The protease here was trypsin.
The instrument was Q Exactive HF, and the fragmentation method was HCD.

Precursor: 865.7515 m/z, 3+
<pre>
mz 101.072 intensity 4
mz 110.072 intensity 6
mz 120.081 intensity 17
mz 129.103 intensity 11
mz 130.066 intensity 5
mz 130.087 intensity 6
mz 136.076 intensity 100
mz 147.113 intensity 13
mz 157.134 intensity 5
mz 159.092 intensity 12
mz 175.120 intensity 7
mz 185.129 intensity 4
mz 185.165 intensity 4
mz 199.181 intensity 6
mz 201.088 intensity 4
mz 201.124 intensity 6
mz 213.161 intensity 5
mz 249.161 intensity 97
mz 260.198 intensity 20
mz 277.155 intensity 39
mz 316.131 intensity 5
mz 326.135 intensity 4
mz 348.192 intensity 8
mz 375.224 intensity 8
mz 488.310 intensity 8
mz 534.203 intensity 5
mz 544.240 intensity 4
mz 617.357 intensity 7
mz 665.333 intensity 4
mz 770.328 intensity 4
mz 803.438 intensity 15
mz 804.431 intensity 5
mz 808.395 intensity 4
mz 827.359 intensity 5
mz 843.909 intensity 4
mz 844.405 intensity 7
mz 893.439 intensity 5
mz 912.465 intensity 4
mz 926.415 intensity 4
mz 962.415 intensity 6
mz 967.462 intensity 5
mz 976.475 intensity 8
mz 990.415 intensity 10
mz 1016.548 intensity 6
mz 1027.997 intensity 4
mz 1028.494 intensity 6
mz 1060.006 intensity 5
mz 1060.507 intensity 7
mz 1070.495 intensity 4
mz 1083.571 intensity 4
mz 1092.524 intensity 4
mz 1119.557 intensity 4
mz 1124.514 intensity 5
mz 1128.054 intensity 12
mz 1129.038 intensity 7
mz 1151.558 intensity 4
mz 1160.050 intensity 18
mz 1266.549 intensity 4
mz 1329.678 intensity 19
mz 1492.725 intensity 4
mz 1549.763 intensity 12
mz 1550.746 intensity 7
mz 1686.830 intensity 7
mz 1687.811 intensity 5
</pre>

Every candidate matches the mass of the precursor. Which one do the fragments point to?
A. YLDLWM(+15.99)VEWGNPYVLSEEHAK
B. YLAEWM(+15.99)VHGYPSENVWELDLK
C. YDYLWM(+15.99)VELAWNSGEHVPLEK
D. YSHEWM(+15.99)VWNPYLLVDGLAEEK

B
The number of matched b and y ions is 4 for A, 20 for B, 1 for C and 2 for D.

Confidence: very high
Assignments:
- y_1, 147.113
- y_2, 260.198
- y_3, 375.224
- y_4, 488.310
- y_5, 617.357
- y_6, 803.438
- y_8, 1016.548
- y_11, 1329.678
- y_11++, 665.333
- y_12, 1492.725
- y_13, 1549.763
- y_14, 1686.830
- y_14++, 843.909
- y_15++, 893.439
- y_17++, 1060.006
- y_18++, 1124.514
- y_19++, 1160.050
- b_2, 277.155
- b_3, 348.192
- b_10, 1266.549
- y_1-H2O, 129.103
- y_1-NH3, 130.087
- y_18-CH4SO++, 1092.524
- y_19-CH4SO++, 1128.054
- a_2, 249.161
- int(LA-CO), 157.134
- int(LA), 185.129
- int(AE), 201.088
- int(EW), 316.131
- int(AEWM(+15.99)), 534.203
- int(WELD), 544.240
- immonium H, 110.072
- immonium Y, 136.076
- immonium W, 159.092
- y_14++ isotope, 844.405
- y_17++ isotope, 1060.507